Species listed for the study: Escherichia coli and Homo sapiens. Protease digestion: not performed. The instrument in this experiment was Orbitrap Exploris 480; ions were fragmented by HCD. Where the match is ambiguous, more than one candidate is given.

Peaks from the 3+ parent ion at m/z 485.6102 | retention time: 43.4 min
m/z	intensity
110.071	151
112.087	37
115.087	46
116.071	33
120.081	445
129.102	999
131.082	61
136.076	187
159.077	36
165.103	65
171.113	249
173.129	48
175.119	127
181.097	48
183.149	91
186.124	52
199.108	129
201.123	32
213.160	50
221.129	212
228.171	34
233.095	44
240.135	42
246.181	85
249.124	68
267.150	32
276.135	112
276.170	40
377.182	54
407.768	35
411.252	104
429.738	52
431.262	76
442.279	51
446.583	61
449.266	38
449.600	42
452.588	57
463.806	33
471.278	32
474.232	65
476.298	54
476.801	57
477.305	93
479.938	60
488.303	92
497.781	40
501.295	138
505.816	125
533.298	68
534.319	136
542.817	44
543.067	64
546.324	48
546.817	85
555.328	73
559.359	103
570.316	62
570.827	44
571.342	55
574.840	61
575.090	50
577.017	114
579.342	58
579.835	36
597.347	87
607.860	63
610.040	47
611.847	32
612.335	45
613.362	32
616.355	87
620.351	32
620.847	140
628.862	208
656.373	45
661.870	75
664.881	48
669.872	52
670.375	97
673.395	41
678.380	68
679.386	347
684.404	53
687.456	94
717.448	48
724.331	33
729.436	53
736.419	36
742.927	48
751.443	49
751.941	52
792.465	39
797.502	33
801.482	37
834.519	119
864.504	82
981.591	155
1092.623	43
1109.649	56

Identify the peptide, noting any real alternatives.
#1 PTFQFFKKGQKV (99%)

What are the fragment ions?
{"y(2)+": 246.181, "y(4)+": 431.262, "y(5)+": 559.359, "y(6)+": 687.456, "y(7)+": 834.519, "y(8)+": 981.591, "y(9)+": 1109.649, "y(9)++": 555.328, "y(10)++": 628.862, "y(11)++": 679.386, "b(2)+": 199.108, "b(4)+": 474.232, "y(2)-H2O+": 228.171, "y(9)-NH3+": 1092.623, "y(9)-NH3++": 546.817, "y(10)-NH3++": 620.351, "y(11)-H2O++": 670.375, "b(2)-H2O+": 181.097, "a(2)+": 171.113, "precursor-NH3+++": 479.938, "int(TFQ)": 377.182, "int(KKGQ)": 442.279, "imm F": 120.081}

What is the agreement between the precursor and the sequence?
Theoretical m/z = 485.6100, thus error = +0.4 ppm.